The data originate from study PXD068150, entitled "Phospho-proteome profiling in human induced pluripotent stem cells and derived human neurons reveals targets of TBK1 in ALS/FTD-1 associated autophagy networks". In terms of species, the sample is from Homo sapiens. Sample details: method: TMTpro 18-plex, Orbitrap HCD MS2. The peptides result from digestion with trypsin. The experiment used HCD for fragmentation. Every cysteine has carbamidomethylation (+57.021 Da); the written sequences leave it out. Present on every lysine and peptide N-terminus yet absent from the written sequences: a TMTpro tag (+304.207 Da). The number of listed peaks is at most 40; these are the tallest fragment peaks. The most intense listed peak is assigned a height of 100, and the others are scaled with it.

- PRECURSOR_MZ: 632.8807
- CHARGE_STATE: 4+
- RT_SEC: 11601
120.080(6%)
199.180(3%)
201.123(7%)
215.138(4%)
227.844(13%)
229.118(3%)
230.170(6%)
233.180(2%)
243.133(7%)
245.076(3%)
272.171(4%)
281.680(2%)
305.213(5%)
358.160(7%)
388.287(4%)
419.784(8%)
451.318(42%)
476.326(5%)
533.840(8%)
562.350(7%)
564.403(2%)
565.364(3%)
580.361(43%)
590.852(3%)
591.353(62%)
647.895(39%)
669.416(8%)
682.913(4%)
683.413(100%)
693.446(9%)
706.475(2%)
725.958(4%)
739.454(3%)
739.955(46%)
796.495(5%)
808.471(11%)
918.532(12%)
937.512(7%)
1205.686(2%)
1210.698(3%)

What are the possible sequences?
  TKLDDLALLEDLEK (99%)

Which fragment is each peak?
451.318 is y1; 580.361 is y2; 693.446 is y3; 808.471 is y4; 937.512 is y5; 419.784 is b2^2+; 476.326 is b3^2+; 533.840 is b4^2+; 591.353 is b5^2+; 647.895 is b6^2+; 683.413 is b7^2+; 739.955 is b8^2+; 796.495 is b9^2+; 918.532 is b11^2+; 562.350 is y2-H2O; 281.680 is y2-H2O^2+; 201.123 is internal LD-CO; 215.138 is internal LE-CO; 229.118 is internal LD; 243.133 is internal LE; 245.076 is internal ED; 358.160 is internal LED; 305.213 is intact tag

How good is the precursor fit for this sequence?
+0.3 ppm, based on a calculated m/z of 632.8805.